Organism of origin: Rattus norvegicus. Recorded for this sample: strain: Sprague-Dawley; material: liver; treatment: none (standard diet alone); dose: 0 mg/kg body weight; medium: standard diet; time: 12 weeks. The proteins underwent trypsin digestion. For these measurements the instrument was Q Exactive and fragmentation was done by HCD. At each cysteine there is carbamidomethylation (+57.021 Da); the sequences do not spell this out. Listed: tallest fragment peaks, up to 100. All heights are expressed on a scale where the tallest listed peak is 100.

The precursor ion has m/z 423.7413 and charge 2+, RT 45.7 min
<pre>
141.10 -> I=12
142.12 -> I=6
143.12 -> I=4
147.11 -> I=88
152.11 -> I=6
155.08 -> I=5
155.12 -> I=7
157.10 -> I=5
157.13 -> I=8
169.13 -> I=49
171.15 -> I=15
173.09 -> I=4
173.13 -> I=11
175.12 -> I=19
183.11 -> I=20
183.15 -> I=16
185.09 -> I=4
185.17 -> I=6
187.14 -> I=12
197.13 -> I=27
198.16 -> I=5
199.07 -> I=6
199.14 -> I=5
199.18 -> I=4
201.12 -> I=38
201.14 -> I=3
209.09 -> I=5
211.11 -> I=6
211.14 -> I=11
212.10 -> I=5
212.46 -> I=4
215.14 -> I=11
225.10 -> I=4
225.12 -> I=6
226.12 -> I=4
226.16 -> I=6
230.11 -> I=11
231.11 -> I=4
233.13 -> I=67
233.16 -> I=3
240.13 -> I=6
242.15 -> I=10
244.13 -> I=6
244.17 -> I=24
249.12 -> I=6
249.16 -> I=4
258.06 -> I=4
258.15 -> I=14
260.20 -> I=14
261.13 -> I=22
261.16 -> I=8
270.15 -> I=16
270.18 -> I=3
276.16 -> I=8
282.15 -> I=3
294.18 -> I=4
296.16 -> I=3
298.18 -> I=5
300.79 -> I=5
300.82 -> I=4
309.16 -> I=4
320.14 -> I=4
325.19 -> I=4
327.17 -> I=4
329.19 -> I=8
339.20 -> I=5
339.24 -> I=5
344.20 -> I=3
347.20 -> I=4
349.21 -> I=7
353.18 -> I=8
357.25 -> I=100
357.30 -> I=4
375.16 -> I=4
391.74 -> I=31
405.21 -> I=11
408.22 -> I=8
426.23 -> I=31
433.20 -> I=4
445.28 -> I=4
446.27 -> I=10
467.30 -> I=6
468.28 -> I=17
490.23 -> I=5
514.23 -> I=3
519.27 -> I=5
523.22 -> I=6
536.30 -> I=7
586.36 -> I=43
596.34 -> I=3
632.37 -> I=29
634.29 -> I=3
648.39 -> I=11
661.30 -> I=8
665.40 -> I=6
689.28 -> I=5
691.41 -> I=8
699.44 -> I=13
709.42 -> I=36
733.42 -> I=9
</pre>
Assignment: M(ox)LTQPLK (almost certain)
Molecular formula: C37H67N9O11S
Theoretical neutral mass: 845.4681 Da
Error: -0.0 ppm
Matched intensity: 41%
Backbone bonds with an ion: 5 of 6
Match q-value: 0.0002
Neutral mass: 845.468 Da
Residues whose order the peaks leave open: T3-Q4
Assigned peaks:
m/z 147.11: y1
m/z 197.13: b2-CH4SO
m/z 233.13: a2
m/z 260.20: y2
m/z 261.13: b2
m/z 298.18: b3-CH4SO
m/z 309.16: TQP-H2O internal
m/z 327.17: TQP internal
m/z 339.20: QPL internal
m/z 339.24: y3-H2O
m/z 357.25: y3
m/z 391.74: precursor-CH4SO²⁺
m/z 426.23: b4-CH4SO
m/z 467.30: y4-H2O
m/z 468.28: y4-NH3
m/z 490.23: b4
m/z 586.36: y5
m/z 699.44: y6